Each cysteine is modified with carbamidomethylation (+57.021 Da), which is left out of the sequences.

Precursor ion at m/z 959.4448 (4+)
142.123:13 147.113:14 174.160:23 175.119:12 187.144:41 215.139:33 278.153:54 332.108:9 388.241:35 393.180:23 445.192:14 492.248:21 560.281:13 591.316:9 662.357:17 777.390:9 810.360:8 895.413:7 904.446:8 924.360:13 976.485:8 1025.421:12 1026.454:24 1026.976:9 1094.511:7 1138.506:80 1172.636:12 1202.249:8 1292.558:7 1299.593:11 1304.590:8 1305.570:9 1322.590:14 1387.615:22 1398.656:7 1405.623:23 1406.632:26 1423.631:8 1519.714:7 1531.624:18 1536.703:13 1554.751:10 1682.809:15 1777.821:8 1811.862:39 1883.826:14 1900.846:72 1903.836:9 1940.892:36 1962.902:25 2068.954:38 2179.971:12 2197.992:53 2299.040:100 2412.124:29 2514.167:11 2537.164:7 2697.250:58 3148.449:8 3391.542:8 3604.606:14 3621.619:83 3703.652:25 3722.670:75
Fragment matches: y1+ +K at 147.11, y2+ +M at 278.15, y3+ +D at 393.18, y4+ +V at 492.25, y5+ +V at 591.32, y6+ +A at 662.36, y7+ +N(+0.98) at 777.39, y9+ +AQ at 976.49, y11+ +CY at 1299.59, y12+ +V at 1398.66, y13+ +R at 1554.75, y14+ +Q at 1682.81, y15+ +E at 1811.86, y16+ +E at 1940.89, y17+ +Q at 2068.95, y18+ +E at 2197.99, y19+ +T at 2299.04, y20+ +L at 2412.12, y23+ +PST at 2697.25, y24++ +D at 1406.63, y26+++ +HQ at 1026.45, y27+ +A at 3148.45, b2+ +IT at 215.14, b4+ +DD at 445.19, b8+ at 895.41, b10+ +QD at 1138.51, b12+ +PS at 1322.59, b13+ +T at 1423.63, b14+ +L at 1536.70, y18-H2O+ at 2179.97, y32-H2O+ at 3703.65, b12-H2O+ at 1304.59, b12-NH3+ at 1305.57, b13-H2O+ at 1405.62, b14-NH3+ at 1519.71, a2+ at 187.14, internal TDD at 332.11
Assignment: ITDDLEAHQDPSTLTEQEEQRVCYAQN(+0.98)AVVDMK (confidence 0.80); alternatively ITDDLEAHQDPSTLTEQEEQRVCYAQ(+0.98)NAVVDMK (confidence 0.05)
Protein: Acetyl-CoA carboxylase (pod-2, H2L0M0)
Residues: 1196-1228
Taxon: Caenorhabditis elegans
Neutral mass: 3833.750 Da

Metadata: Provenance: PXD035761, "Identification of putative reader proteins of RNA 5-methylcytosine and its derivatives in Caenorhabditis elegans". Taxon: Caenorhabditis elegans. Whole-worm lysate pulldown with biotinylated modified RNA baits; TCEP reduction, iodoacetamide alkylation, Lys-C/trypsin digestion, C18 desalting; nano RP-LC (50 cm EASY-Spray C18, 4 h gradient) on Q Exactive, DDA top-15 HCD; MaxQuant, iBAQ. Conditions of this sample: material: whole worm lysate, RNA bait pulldown; time: gravid adult; medium: NGM plates with E. coli HB101. Protein digestion was performed with trypsin. Measured on Q Exactive. Note that fragments of known charge are reported as if singly charged.